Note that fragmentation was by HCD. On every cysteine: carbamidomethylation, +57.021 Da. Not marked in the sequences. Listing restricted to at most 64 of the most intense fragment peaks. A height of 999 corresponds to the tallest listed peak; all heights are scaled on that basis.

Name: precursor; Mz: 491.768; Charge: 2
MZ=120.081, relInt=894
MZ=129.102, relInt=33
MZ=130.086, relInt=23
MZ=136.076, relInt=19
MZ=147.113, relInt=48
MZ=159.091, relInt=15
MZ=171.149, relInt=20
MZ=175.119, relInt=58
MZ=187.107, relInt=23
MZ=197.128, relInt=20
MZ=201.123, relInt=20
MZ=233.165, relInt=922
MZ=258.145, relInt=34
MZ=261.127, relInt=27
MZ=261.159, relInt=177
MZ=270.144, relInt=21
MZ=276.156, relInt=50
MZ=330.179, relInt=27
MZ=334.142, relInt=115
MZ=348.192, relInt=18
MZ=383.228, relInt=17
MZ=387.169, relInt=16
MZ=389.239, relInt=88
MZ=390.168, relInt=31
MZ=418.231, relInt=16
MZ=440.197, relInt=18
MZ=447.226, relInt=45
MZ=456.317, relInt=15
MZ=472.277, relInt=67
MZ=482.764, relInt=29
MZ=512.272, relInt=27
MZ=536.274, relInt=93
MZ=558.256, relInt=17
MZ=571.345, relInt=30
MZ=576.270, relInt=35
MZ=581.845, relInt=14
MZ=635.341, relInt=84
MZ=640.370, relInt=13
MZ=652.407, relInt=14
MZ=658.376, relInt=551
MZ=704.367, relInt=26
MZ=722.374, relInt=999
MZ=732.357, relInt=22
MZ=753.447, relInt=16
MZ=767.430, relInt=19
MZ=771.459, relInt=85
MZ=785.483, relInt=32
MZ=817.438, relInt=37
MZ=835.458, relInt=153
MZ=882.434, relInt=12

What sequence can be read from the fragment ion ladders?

The precursor has m/z 491.768 and charge 2+, which gives a neutral mass of 981.521 Da.

The y series is read from the C-terminus and starts from water plus a proton (19.018):
y1 147.113: +128.095 = K
y2 276.156: +129.043 = E
y3 389.239: +113.083 = L/I
y4 536.274: +147.035 = M(+15.99)
y5 635.341: +99.067 = V
y6 722.374: +87.033 = S
y7 835.458: +113.084 = L/I
From the end of the y ladder to the whole peptide (MH+): 147.07 = F

b-ion ladder, read starting at the N-terminus, from a single proton (1.007):
b2 261.159: +260.152 = a gap that may be F + L/I (this step gives no order)
b3 348.192: +87.033 = S

For the matched peptide, FLSVM[Oxidation]LEK, the calculated mass is 981.521 Da. The masses do not tell L from I, so that choice is not read from the ladders.

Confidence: 99%
Fragment assignments: 147.11: y1, 276.16: y2, 389.24: y3, 536.27: y4, 635.34: y5, 722.37: y6, 835.46: y7, 418.23: y7^2, 261.16: b2, 348.19: b3, 129.10: y1-18, 130.09: y1-17, 258.15: y2-18, 472.28: y4-64, 571.35: y5-64, 658.38: y6-64, 704.37: y6-18, 771.46: y7-64, 330.18: b3-18, 233.17: a2, 482.76: parent-18^2, 187.11: internal SV, 201.12: internal LS, 261.13: internal M[Oxidation]L, 334.14: internal SVM[Oxidation], 390.17: internal M[Oxidation]LE, 447.23: internal LSVM[Oxidation], 120.08: imm(F)